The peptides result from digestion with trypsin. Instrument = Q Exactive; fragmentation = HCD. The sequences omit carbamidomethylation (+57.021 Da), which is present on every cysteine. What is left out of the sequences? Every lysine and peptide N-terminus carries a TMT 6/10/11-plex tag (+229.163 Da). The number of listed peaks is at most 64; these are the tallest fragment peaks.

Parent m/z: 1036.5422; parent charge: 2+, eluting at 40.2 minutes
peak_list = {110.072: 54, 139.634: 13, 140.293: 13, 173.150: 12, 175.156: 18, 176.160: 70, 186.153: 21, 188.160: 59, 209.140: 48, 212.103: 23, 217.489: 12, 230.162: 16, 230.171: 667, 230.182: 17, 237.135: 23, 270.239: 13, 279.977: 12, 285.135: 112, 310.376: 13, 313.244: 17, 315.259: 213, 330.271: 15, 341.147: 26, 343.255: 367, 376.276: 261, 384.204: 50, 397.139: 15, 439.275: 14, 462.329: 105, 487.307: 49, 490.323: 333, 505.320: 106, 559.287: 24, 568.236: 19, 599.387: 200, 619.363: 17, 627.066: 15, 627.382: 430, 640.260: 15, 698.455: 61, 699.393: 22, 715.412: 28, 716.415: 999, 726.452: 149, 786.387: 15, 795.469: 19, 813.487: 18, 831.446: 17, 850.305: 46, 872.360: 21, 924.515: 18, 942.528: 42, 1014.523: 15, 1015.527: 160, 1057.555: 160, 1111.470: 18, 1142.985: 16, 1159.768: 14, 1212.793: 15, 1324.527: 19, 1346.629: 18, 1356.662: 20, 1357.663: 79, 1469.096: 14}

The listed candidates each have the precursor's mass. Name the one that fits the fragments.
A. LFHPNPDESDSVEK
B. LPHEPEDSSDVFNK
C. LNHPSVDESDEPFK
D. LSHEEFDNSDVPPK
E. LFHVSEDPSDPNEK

Answer: E
The matched b and y ions number 5 for A, 3 for B, 2 for C, 2 for D and 15 for E.

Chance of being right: 99%
Fragment matches: imm(H) (110.072); HV-CO internal (209.140); PN internal (212.103); whole tag (230.171); HV internal (237.135); FH internal (285.135); a1 (315.259); PNE internal (341.147); b1 (343.255); y1 (376.276); FHV internal (384.204); a2 (462.329); y2-H2O (487.307); b2 (490.323); y2 (505.320); a3 (599.387); y3 (619.363); b3 (627.382); PSDPNE internal (640.260); a4 (698.455); y4-NH3 (699.393); y4 (716.415); b4 (726.452); b5-H2O (795.469); b5 (813.487); y5 (831.446); b6-H2O (924.515); b6 (942.528); y7 (1015.527); b7 (1057.555); y10 (1346.629); b10 (1356.662)